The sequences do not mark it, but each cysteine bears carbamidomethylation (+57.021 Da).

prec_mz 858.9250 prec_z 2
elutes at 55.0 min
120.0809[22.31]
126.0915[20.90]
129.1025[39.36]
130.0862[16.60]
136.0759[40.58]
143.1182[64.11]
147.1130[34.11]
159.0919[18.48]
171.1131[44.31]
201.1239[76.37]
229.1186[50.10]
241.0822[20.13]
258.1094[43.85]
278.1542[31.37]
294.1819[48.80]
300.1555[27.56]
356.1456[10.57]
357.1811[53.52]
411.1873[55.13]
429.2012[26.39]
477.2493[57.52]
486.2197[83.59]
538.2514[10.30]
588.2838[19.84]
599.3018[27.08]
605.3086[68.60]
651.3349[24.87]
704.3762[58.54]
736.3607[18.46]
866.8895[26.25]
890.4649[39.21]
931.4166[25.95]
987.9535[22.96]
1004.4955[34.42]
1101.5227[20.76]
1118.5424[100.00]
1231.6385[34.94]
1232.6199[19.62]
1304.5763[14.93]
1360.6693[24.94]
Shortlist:
* DLQEINNWVQAQMK (0.99)
Modifications: none
Calculated mass: 1715.8301 Da
Precursor error: +3.1 ppm
Share of listed intensity explained: 62%
Cleavages seen: 11 of 13
Protein: Pigment epithelium-derived factor (SERPINF1, P36955)
Protein's organism: Homo sapiens
Measured neutral mass: 1715.835 Da
Peak identities:
120.0809[22.31] = unassigned
126.0915[20.90] = unassigned
129.1025[39.36] = y1-H2O
130.0862[16.60] = y1-NH3
136.0759[40.58] = unassigned
143.1182[64.11] = unassigned
147.1130[34.11] = y1
159.0919[18.48] = W immonium
171.1131[44.31] = unassigned
201.1239[76.37] = a2
229.1186[50.10] = b2
241.0822[20.13] = unassigned
258.1094[43.85] = int. QE
278.1542[31.37] = y2
294.1819[48.80] = unassigned
300.1555[27.56] = unassigned
356.1456[10.57] = unassigned
357.1811[53.52] = b3
411.1873[55.13] = unassigned
429.2012[26.39] = unassigned
477.2493[57.52] = y4
486.2197[83.59] = b4
538.2514[10.30] = unassigned
588.2838[19.84] = y5-NH3
599.3018[27.08] = b5
605.3086[68.60] = y5
651.3349[24.87] = unassigned
704.3762[58.54] = y6
736.3607[18.46] = y12-NH3++
866.8895[26.25] = unassigned
890.4649[39.21] = y7
931.4166[25.95] = unassigned
987.9535[22.96] = unassigned
1004.4955[34.42] = y8
1101.5227[20.76] = y9-NH3
1118.5424[100.00] = y9
1231.6385[34.94] = unassigned
1232.6199[19.62] = unassigned
1304.5763[14.93] = unassigned
1360.6693[24.94] = y11

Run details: Sample organism: Homo sapiens. Fragmentation was done with HCD.